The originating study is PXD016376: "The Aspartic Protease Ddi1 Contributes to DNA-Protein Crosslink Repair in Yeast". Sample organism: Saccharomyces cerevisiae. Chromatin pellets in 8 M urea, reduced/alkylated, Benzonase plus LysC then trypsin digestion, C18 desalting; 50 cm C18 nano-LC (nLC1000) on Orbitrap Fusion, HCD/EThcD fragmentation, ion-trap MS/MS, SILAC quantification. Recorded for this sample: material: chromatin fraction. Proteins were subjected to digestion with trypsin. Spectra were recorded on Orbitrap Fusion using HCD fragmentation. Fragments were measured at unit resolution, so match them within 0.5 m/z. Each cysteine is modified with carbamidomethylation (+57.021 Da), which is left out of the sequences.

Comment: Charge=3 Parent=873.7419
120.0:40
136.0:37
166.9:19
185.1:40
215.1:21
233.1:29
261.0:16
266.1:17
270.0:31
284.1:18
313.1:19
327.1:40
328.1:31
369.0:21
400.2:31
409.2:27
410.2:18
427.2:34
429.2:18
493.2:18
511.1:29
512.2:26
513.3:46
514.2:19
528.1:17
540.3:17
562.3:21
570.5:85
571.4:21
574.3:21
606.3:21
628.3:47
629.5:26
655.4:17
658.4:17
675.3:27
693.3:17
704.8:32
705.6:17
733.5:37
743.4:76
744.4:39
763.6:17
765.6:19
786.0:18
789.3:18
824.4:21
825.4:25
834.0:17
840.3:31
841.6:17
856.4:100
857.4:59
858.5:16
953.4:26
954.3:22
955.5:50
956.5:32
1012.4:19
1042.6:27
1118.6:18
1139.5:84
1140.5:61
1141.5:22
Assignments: y1 +R(+10) 185.1, y2 +Q 313.1, y3 +S 400.2, y4 +L 513.3, y5 +D 628.3, y6 +D 743.4, y7 +L 856.4, y8 +V 955.5, y9 +S 1042.6, y10 +P 1139.5, y10^2 570.5, y13^2 +PGD 704.8, y14^2 +G 733.5, y16^2 +SN 834.0, b6 693.3, b7 +F 840.3, b8 +I 953.4, b15^2 789.3, b6-H2O 675.3, a9 1012.4, Imm-F 120.0, Imm-Y 136.0, y4+i 514.2, y6+i 744.4, y7+i 857.4, y8+i 956.5, y10+i 1140.5
Likeliest peptide: EDYDGLFISNGPGDPSVLDDLSQR(+10)
Match probability: 99%
PTMs: a heavy SILAC label on R24
Molecular formula: C106[13C]6H169N25[15N]4O43
Calculated monoisotopic mass: 2618.2012 Da
Bond coverage: 15 of 23
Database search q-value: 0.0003
Residues the ladder does not order: E1-L6, S9-N10, P12-D14